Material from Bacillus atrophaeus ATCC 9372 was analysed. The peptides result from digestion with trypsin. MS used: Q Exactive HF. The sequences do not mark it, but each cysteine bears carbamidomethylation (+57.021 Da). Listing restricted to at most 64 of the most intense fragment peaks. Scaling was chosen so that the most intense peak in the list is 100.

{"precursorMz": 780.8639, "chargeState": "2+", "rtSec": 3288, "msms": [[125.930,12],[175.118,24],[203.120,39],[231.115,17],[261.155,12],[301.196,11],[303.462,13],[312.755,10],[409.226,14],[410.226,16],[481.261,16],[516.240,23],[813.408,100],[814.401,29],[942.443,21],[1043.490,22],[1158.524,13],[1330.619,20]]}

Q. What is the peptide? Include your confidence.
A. MVTADTEPVTPEDR
Chance of being right: 99%
Competing matches: nothing close

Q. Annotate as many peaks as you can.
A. 175.118 y1, 203.120 a2, 231.115 b2, 516.240 y4, 813.408 y7, 942.443 y8, 1043.490 y9, 1158.524 y10, 1330.619 y12

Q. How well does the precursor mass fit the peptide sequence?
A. The mass error is -0.3 ppm, as the calculated m/z is 780.8641.